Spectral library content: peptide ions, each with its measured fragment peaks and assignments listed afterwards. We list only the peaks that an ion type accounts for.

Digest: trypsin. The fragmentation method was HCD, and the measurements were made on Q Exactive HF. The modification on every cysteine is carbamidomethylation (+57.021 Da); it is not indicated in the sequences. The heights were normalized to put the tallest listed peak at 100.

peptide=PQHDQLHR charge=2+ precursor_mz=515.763
110.072   100 Imm-H
112.087   3 Imm-R-NH3
158.093   3 y1-NH3
175.119   19 y1
198.124   3 a2
226.119   4 b2
312.179   2 y2
403.207   6 y6++
458.233   4 y7-H2O++
458.727   4 y7-NH3++
478.210   2 b4
553.320   6 y4
668.349   6 y5
805.408   10 y6
Match confidence: secure, 99%

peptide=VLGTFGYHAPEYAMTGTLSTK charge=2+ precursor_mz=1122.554
104.053   6 Imm-M
110.071   18 Imm-H
129.102   21 y1-H2O
130.086   12 y1-NH3
136.075   7 Imm-Y
147.113   20 y1
159.077   6 internal-GT
181.108   6 internal-HA-CO
185.165   21 a2
209.103   22 internal-HA
213.159   16 b2
230.149   8 y2-H2O
248.160   31 y2
270.180   8 b3
301.128   9 internal-YH
335.192   61 y3
353.217   10 b4-H2O
358.150   13 internal-GYH
363.166   6 internal-GTFG
371.226   6 b4
372.167   8 internal-YHA
429.187   9 internal-GYHA
448.277   23 y4
461.203   7 internal-APEY
505.220   6 internal-FGYH
549.326   11 y5
557.308   6 b6-H2O
606.347   31 y6
703.841   9 b13++
707.394   30 y7
710.386   9 a7
720.370   14 b7-H2O
738.377   8 b7
753.868   8 y14++
838.431   20 y8
847.439   37 a8
857.428   13 b8-H2O
875.439   50 b8
909.470   16 y9
918.482   30 a9
928.463   13 b9-H2O
937.439   7 y17++
946.476   67 b9
1016.479   12 y19++
1072.537   13 y10
1113.553   15 prec-H2O++
1172.571   9 b11
1201.576   6 y11
1280.623   12 y12-H2O
1298.629   100 y12
1335.642   7 b12
1369.664   42 y13
1406.676   13 b13
1506.723   23 y14
1537.705   8 b14
Match confidence: secure, 99%